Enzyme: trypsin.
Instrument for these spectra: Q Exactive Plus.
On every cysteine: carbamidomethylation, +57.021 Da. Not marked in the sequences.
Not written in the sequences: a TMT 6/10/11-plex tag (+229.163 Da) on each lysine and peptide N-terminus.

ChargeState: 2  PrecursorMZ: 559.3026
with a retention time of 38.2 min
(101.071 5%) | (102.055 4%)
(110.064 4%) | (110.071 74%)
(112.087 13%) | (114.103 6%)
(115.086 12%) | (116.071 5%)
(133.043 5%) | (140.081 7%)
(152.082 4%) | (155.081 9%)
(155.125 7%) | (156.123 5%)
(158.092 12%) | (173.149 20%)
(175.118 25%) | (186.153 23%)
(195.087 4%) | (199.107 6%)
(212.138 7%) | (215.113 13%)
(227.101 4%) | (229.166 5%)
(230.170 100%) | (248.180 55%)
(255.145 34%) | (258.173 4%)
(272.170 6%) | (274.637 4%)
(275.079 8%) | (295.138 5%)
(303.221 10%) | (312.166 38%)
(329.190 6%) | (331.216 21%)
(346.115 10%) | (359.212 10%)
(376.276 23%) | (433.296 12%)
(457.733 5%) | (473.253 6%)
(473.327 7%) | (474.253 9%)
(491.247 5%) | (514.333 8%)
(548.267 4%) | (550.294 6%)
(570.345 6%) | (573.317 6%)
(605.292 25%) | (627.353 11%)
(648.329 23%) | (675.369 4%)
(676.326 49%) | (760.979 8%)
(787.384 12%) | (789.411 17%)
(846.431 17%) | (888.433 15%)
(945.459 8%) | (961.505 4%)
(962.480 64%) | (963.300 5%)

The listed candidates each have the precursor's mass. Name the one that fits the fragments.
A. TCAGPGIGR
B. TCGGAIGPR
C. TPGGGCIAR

Choice B (TCGGAIGPR).

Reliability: 99%
Interpreted peaks: {"230.17": "whole tag", "676.33": "b5", "312.17": "y3-NH3", "255.15": "y2-NH3", "605.29": "b4", "175.12": "y1", "648.33": "a5", "331.22": "b1", "789.41": "b6", "846.43": "b7", "112.09": "immonium R-NH3", "158.09": "y1-NH3", "787.38": "y8", "627.35": "y7", "303.22": "a1", "346.12": "internal CGGA", "275.08": "internal CGG", "550.29": "parent-H2O^2+", "329.19": "y3", "272.17": "y2", "491.25": "b2", "133.04": "immonium C(cam)", "548.27": "b3"}